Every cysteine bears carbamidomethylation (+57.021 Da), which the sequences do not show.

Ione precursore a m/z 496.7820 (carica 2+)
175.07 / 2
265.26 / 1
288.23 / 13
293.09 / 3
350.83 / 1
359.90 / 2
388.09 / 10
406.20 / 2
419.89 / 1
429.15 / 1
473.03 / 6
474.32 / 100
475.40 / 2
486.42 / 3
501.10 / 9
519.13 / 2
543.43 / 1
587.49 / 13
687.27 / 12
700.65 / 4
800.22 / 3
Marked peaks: 175.07 [y1], 288.23 [y2], 293.09 [b2], 388.09 [b3-H2O], 406.20 [b3], 474.32 [y3], 475.40 [y3 13C], 501.10 [b4-H2O], 587.49 [y4], 687.27 [b5-H2O], 700.65 [y5], 800.22 [b6-H2O]
What it could be:
* EYLIWLR, 0.85
* EYLLWLR, 0.15
Chemical formula: C49H73N11O11
Calculated monoisotopic mass: 991.5491 Da
Bonds covered: 5 of 6
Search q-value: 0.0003
Residues whose order the peaks leave open: E1-Y2

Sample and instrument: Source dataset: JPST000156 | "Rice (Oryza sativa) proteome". This one is from Oryza sativa. The sample: material: undifferentiated cultured cells; extract: tryptic digest. Peptides were produced with trypsin as the protease. Instrument | LTQ Orbitrap. Expect fragment mass errors of up to 0.5 m/z.